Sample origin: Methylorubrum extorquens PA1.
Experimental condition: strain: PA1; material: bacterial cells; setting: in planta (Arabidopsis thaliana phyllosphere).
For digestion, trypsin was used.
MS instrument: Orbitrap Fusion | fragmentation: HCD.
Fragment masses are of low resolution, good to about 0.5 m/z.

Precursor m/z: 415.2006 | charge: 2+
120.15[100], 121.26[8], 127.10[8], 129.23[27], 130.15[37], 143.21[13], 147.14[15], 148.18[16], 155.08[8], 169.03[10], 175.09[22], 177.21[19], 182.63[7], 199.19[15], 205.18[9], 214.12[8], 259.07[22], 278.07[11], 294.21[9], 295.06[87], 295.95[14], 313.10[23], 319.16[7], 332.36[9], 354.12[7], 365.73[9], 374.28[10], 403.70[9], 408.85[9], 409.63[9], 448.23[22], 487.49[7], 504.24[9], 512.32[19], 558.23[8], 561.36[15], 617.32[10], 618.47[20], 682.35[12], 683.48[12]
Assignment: FGISM(+15.99)MK (confidence 55%); alternatively FGISMM(+15.99)K (confidence 45%)
Too few site-determining ions to place the modification firmly.
Peak assignments (first sequence): {"y1-NH3": 130.15, "y4": 512.32, "a2": 177.21, "y1": 147.14, "y6": 682.35, "y2": 278.07, "b2": 205.18}